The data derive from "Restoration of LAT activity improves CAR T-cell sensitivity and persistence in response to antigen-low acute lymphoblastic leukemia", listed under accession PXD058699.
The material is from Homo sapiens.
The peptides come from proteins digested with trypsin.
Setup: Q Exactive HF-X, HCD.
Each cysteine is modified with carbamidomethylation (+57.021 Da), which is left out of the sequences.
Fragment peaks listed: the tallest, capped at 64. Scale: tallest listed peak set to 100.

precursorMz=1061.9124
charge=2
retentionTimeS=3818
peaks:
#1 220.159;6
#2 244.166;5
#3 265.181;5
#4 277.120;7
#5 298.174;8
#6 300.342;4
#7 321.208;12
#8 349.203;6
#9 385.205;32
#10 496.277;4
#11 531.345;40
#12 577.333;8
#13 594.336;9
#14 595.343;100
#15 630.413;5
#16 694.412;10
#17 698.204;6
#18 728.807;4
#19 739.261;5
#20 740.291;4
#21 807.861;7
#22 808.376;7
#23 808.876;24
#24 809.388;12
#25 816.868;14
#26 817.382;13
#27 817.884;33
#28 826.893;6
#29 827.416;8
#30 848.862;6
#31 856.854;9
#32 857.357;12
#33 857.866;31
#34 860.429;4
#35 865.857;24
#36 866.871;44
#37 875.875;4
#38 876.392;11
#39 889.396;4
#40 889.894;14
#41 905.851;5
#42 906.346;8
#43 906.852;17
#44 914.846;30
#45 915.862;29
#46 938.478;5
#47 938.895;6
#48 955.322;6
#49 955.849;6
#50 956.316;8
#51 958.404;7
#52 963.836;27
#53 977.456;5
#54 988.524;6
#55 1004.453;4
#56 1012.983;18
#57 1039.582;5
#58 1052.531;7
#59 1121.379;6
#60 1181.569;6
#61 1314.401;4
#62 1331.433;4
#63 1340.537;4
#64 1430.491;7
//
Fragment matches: y2 298.174 | y3 385.205 | y5 595.343 | y6 694.412 | y8 938.478 | y9 1052.531 | y10 1181.569 | y3-64 321.208 | y5-64 531.345 | y5-18 577.333 | y6-64 630.413 | y9-64 988.524 | b11-98 1331.433 | b12-98 1430.491
Top candidate: WDS[+79.9663]DNDEENEDVPISM[+15.9949]K[+4.0251]
Estimated confidence: confident
Other possibilities: none in contention
Modifications: phosphorylation on S3, oxidation on M16 and a SILAC label on K17 | Formula: C83H120[2H]4N21O40PS | Mass error: +3.7 ppm | Intensity explained: 31% | Backbone bonds with an ion: 7 of 16 | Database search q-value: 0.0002 | Protein: DmX-like protein 1 (DMXL1, Q9Y485) | Taxon: Homo sapiens | Neutral mass: 2121.810 Da | Residues whose order the peaks leave open: W1-E7, E10-D11, P13-I14, M16-K17